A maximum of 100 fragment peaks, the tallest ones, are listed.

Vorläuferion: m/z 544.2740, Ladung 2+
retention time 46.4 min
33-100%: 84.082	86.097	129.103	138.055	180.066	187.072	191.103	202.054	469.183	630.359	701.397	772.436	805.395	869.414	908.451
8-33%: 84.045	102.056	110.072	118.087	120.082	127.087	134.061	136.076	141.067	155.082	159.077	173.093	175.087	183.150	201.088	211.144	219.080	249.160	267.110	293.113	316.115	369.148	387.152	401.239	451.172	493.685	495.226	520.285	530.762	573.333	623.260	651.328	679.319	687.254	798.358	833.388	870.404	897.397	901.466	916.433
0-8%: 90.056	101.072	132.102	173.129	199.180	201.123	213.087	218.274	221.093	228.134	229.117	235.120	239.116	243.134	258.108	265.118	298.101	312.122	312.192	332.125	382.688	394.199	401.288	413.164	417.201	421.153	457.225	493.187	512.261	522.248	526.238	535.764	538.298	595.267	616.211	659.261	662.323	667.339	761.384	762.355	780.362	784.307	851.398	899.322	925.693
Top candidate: GEEAAGGDRLI (confidence 99%)
Modifications: none | Elemental formula: C44H74N14O18 | Calculated mass: 1086.5306 Da | Precursor error: +2.7 ppm | Explained intensity: 28% | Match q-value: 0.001 | Order not shown by the fragments: G1-E2, G7-D8, R9-L10
Fragment ions: 84.045 is imm(E-H2O) | 86.097 is imm(L/I) | 102.056 is imm(E) | 132.102 is y1 | 159.077 is a2 | 187.072 is b2 | 298.101 is b3-H2O | 316.115 is b3 | 387.152 is b4 | 401.288 is y3 | 535.764 is parent-NH3²⁺ | 573.333 is y5 | 630.359 is y6 | 659.261 is a8 | 687.254 is b8 | 701.397 is y7 | 772.436 is y8

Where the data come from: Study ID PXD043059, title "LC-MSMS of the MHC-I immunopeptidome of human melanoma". Taxon: Homo sapiens. Sample conditions: extract: MHC class I immunoprecipitated peptides. No protease step here; the peptides were measured undigested. Instrument: orbitrap.